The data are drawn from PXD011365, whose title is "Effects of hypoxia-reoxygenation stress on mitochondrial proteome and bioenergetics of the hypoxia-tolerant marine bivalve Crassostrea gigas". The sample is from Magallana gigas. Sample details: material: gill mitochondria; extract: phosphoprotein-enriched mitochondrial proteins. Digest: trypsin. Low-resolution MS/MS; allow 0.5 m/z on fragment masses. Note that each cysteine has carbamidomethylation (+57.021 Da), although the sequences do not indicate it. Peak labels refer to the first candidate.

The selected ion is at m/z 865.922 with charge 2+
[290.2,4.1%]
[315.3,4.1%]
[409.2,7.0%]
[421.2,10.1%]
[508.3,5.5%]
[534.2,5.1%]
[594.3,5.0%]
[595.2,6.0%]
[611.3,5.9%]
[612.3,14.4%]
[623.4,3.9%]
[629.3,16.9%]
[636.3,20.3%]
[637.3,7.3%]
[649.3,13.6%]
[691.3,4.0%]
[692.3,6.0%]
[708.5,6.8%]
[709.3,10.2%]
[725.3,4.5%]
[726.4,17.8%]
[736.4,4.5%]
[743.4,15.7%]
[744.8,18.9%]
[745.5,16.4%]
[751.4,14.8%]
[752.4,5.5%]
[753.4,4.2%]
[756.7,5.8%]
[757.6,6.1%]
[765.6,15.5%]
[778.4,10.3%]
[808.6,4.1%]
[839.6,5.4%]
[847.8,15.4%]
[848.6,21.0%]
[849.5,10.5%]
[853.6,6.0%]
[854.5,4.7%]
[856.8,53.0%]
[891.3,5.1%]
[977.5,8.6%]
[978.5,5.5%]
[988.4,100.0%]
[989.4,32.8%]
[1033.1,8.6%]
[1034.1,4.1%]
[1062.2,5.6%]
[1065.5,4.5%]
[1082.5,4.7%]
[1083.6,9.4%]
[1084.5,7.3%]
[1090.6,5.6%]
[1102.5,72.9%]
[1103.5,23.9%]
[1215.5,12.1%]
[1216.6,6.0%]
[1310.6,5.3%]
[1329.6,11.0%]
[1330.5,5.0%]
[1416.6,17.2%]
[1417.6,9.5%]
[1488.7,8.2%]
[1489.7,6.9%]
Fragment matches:
y_2	290.2
y_3	421.2
y_4	534.2
y_5	649.3
y_6	778.4
y_7	891.3
y_8	988.4
y_9	1102.5
y_10	1215.5
y_11	1329.6
y_12	1416.6
y_12^2+	709.3
y_13^2+	765.6
b_3	315.3
b_6	629.3
b_7	743.4
b_10	1082.5
b_12	1310.6
b_6-H2O	611.3
b_6-NH3	612.3
b_7-H2O	725.3
b_7-NH3	726.4
b_10-NH3	1065.5
precursor-H2O^2+	856.8
y_8 isotope	989.4
y_9 isotope	1103.5
y_10 isotope	1216.6
y_11 isotope	1330.5
y_12 isotope	1417.6
Peptide matches: {"NSLSNLNPIEDIMDR": "99%"}
Modifications: none
Observed mass: 1729.829 Da